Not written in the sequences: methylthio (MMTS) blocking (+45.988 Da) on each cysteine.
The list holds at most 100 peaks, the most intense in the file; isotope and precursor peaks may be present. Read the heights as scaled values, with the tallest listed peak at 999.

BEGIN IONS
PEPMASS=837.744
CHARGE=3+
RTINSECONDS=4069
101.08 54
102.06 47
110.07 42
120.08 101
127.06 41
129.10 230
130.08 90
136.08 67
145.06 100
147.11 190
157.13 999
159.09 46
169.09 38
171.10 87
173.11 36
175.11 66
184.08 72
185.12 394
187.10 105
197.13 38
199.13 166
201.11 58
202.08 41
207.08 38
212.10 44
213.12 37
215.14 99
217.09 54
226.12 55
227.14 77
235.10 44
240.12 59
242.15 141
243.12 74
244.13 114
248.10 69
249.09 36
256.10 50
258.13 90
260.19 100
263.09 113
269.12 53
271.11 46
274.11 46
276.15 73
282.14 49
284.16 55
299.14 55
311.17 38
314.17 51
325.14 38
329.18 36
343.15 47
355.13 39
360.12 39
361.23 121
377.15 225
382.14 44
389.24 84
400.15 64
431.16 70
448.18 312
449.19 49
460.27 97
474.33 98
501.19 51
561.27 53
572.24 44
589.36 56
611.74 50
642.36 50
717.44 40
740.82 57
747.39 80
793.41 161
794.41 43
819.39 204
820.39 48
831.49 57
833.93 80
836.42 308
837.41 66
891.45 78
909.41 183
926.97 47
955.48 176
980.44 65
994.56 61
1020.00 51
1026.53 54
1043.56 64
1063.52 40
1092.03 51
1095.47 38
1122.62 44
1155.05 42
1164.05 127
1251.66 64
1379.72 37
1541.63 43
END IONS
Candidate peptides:
- AIGSGSEGADSSLQEQYNKDLTLK (confidence 99%)
Mods: none
Molecular formula: C105H171N29O42
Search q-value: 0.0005
Neutral mass: 2510.210 Da
Identified fragments:
102.06  imm(E)
136.08  imm(Y)
147.11  y1
157.13  a2
242.15  b3
260.19  y2
329.18  b4
474.33  y4
589.36  y5
831.49  y7
833.93  y14^2
891.45  y15^2
926.97  y16^2
955.48  y17^2
994.56  y8
1020.00  y18^2
1063.52  y19^2
1092.03  y20^2
1122.62  y9
1155.05  y22-H2O^2
1164.05  y22^2
1251.66  y10
1379.72  y11

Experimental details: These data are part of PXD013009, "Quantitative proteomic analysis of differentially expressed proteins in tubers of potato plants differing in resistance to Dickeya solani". The origin of the sample is Solanum tuberosum. Cleaved with trypsin. Spectrometer: Q Exactive.